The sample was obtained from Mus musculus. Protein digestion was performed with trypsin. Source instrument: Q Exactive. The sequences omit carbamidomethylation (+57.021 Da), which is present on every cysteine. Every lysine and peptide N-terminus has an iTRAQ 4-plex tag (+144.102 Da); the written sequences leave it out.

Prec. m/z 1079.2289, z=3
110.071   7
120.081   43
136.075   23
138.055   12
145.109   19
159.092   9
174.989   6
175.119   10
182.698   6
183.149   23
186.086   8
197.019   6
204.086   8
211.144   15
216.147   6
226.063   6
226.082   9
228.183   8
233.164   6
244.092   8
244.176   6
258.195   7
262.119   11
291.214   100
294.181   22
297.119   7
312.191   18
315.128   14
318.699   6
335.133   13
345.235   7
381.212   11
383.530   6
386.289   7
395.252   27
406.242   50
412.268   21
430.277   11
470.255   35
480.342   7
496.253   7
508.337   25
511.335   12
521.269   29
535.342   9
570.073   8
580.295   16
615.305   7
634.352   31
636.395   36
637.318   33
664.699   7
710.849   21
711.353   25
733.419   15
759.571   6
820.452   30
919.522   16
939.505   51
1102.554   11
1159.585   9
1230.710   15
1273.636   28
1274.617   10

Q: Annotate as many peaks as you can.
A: y1 (291.214); y2 (406.242); y3 (521.269); y4 (634.352); y5 (733.419); y6 (820.452); y7 (919.522); y10 (1230.710); b1 (258.195); b2 (395.252); b3 (508.337); b4 (636.395); b4(2+) (318.699); b7 (939.505); b7(2+) (470.255); b8 (1102.554); b9 (1159.585); b9(2+) (580.295); b10 (1273.636); b10(2+) (637.318); b11(2+) (710.849); a3 (480.342); PL-28 internal (183.149); AN internal (186.086); PL internal (211.144); NE-18 internal (226.082); NE internal (244.092); NF internal (262.119); PLT-18 internal (294.181); ANE-18 internal (297.119); PLT internal (312.191); ANE internal (315.128); YGN internal (335.133); Imm-H (110.071); Imm-F (120.081); Imm-Y (136.075); intact tag (145.109); b11(2+) 13C (711.353)

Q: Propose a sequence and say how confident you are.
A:
#1 LHLQSTDYGNFLANEASPLTVSVIDDK (confident)

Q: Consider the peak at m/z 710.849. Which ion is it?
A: m/z 710.849 represents b11(2+), namely the first 11 residues (LHLQSTDYGNF), charge 2+.

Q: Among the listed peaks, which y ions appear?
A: y1, y2, y3, y4, y5, y6, y7 and y10.

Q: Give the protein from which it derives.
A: V-type proton ATPase subunit d 1 (Atp6v0d1, P51863), residues 47 to 73.

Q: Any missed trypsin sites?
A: None.